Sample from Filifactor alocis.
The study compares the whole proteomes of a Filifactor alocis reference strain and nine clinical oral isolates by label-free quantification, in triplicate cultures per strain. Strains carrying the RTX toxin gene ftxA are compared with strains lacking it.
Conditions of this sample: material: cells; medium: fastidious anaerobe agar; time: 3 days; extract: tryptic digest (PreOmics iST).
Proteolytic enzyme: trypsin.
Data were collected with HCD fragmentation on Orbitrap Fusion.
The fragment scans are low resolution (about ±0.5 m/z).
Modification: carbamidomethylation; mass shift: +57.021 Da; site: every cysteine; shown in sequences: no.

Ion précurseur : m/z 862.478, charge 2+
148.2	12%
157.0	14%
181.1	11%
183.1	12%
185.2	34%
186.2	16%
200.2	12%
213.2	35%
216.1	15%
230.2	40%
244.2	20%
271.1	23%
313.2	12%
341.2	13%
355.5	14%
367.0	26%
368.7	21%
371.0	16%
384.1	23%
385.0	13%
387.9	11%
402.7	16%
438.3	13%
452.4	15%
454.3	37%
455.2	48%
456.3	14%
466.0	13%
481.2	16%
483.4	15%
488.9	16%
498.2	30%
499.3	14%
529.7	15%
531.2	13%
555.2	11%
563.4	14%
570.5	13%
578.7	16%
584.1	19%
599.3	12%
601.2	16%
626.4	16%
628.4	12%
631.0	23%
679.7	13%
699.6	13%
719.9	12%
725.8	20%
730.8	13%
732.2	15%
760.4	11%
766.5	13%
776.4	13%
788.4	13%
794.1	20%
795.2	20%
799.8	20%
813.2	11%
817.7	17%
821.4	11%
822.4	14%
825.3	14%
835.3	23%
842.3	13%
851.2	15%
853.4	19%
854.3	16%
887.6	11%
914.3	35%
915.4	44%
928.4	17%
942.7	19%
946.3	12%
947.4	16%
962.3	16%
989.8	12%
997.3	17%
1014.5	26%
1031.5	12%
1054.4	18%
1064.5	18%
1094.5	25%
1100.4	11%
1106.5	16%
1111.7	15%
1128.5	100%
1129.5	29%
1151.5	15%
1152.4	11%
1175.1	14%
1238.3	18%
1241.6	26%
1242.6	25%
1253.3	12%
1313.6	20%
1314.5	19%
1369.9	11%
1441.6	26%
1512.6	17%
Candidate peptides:
* VIAGAAIDVTETEPLPK (99%)
Monoisotopic mass: 1722.9404 Da
Share of listed intensity explained: 27%
Backbone bonds with an ion: 7 of 16
Source protein: 4-phosphoerythronate dehydrogenase (pdxB, D6GQH3)
Location: 256-272
Species: Filifactor alocis
Precursor neutral mass: 1722.941 Da
Residues whose order the peaks leave open: V1-I2, A3-G4, D8-V9, T10-E13, P14-L15, P16-K17
Annotated peaks: a2 = 185.2, b2 = 213.2, y2 = 244.2, a4 = 313.2, b4 = 341.2, a5 = 384.1, y4 = 454.3, a6 = 455.2, y9-H2O^2 = 498.2, y7 or y16^2 = 813.2, p-H2O^2 = 853.4, y8 = 914.3, y10 = 1128.5, y10 13C = 1129.5, y11 = 1241.6, y11 13C = 1242.6